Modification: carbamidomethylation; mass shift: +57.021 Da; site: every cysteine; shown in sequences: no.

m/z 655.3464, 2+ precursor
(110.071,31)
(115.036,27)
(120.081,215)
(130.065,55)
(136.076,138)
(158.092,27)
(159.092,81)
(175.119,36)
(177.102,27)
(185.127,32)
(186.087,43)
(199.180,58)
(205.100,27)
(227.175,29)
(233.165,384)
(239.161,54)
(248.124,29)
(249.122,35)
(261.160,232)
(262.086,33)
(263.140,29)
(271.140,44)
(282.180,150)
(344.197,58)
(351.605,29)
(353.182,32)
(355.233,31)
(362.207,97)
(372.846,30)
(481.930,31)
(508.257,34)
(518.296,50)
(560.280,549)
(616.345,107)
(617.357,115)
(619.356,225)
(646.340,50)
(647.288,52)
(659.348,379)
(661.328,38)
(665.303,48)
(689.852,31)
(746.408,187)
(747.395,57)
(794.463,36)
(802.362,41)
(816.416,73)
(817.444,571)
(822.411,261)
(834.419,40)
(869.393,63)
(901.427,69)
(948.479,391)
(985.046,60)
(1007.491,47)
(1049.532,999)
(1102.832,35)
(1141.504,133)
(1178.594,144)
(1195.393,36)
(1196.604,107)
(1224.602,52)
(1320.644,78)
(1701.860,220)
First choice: IFTMAEVYGIR[Label:13C(6)15N(4)]
Chance of being right: 0.99
Formula: C54[13C]6H94N10[15N]4O16S
Calculated mass: 1308.6776 Da
Matched intensity: 50%
Cleavages seen: 8 of 10
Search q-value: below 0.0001
Species: Homo sapiens
Annotation:
m/z 1049.532: y9
m/z 817.444: y7
m/z 948.479: y8
m/z 233.165: a2
m/z 261.160: b2
m/z 120.081: imm(F)
m/z 746.408: y6
m/z 1178.594: y10-18
m/z 136.076: imm(Y)
m/z 1196.604: y10
m/z 362.207: b3
m/z 344.197: b3-18
m/z 518.296: y4
m/z 646.340: prec-18^2
m/z 249.122: internal FT
m/z 185.127: y1
m/z 355.233: y3
m/z 263.140: internal VY

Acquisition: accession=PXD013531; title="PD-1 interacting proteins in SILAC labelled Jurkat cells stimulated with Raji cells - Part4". Sample species: Homo sapiens. Sample conditions: strain: Jurkat T cells with heavy-labelled Raji B cells; material: PD-1-OST affinity-purified complexes from cell lysate; extract: Strep-Tactin affinity purification. The protease here was trypsin. The mass spectrometer was Orbitrap Fusion Lumos. Fragment m/z values are singly charged equivalents where a charge could be assigned, and as recorded otherwise.